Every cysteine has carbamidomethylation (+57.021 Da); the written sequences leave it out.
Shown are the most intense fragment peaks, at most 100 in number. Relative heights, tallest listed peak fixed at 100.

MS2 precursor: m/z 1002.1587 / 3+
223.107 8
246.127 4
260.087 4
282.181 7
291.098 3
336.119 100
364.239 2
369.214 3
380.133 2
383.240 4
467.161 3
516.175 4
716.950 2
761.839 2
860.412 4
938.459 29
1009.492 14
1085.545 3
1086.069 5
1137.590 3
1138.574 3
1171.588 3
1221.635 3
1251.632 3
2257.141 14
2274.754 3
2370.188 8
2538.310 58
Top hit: DGYMPALSSFEQVTDIIKAPDDEVHVK 0.90
Modified residues: none
Monoisotopic mass: 3003.4536 Da
Mass error: +0.2 ppm
Matched intensity: 80%
Order not shown by the fragments: D1-Y3, P5-L7, S9-I17, P20-V24, H25-K27
Labelled peaks:
- 336.119: b3
- 2538.310: y23
- 938.459: y8
- 2257.141: y20
- 1009.492: y9
- 282.181: PAL internal
- 383.240: y3
- 1137.590: y10
- 1085.545: y19++
- 467.161: b4
- 369.214: PALS internal

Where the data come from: organism=Nitrososphaera viennensis EN76. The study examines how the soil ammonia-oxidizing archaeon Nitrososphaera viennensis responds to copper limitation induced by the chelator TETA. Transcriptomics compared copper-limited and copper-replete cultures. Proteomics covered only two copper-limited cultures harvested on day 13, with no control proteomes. Sample conditions: strain: EN76; material: cells; treatment: copper limitation (TETA chelator); time: 13 days; extract: TRIzol protein extract. Protease for the digest: trypsin. Measured on Q Exactive Plus. Processing: isotope clusters collapsed and converted to charge 1; other peaks left as measured.